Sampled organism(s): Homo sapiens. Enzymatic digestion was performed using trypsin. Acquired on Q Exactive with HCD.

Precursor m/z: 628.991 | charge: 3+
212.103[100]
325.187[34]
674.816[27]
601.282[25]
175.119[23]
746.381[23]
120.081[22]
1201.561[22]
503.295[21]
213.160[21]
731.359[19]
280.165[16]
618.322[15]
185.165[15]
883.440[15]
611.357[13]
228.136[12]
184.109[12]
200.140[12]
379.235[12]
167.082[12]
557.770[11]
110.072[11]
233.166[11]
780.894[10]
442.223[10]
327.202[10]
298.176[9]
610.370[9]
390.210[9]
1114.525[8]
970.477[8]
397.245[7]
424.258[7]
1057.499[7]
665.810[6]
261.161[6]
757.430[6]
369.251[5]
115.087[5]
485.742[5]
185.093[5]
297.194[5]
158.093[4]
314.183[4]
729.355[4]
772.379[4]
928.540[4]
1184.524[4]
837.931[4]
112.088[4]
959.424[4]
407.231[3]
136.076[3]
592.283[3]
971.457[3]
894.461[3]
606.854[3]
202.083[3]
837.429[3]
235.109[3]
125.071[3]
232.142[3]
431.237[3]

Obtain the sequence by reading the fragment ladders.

Precursor m/z 628.991, charge 3+, neutral mass 1883.951 Da.

The y series goes from the C-terminus, and its starting value is water plus a proton (19.018):
y1 175.119: +156.101 = R
y3 390.210: +215.091 = a mass that would fit N + T, or Q + S
y4 503.295: +113.085 = L/I
y5 618.322: +115.027 = D
y6 746.381: +128.059 = Q
y7 883.440: +137.059 = H
y8 970.477: +87.037 = S
y9 1057.499: +87.022 = S
y10 1114.525: +57.026 = G
y11 1201.561: +87.036 = S
From the final y ion to the full peptide (MH+): 683.40 = a gap of unknown composition

Reading from the N-terminal end, the b series starts at a proton (1.007):
b2 212.103: +211.096 = a mass that would fit N + P
b3 325.187: +113.084 = L/I
b4 424.258: +99.071 = V

Given the precursor mass, the b ion at 424.258 and the y ion at 1201.561 break bonds that are 260.15 apart: a mass that would fit F + L/I

Result: {211.096}LV{260.15}SGSSHQDL{215.091}R, incomplete where a mass is shown. L stands for leucine or isoleucine, which have the same mass.

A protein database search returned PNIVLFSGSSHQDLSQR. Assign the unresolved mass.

211.096 Da is PN, whose residues add up to 211.096.
260.15 Da is LF, whose residues add up to 260.152.
215.091 Da is SQ, whose residues add up to 215.091.
Whole peptide: calculated 1883.949 Da, measured 1883.951.

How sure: 0.99
Peak labels: 110.072: imm(H), 112.088: imm(R-NH3), 120.081: imm(F), 158.093: y1-NH3, 175.119: y1, 184.109: a2, 185.165: IV-CO internal, 200.140: NI-CO internal, 212.103: b2, 213.160: IV internal, 228.136: NI internal, 233.166: LF-CO internal, 235.109: FS internal, 261.161: LF internal, 297.194: a3, 325.187: b3, 327.202: NIV internal, 390.210: y3, 407.231: b4-NH3, 424.258: b4, 442.223: y7++, 485.742: y8++, 503.295: y4, 557.770: y10++, 592.283: y11-H2O++, 601.282: y11++, 618.322: y5, 665.810: y12-H2O++, 674.816: y12++, 729.355: y6-NH3, 731.359: y13++, 746.381: y6, 772.379: y14-NH3++, 780.894: y14++, 837.429: y15++, 837.931: y15++ isotope, 883.440: y7, 894.461: y16++, 970.477: y8, 1057.499: y9, 1114.525: y10, 1184.524: y11-NH3, 1201.561: y11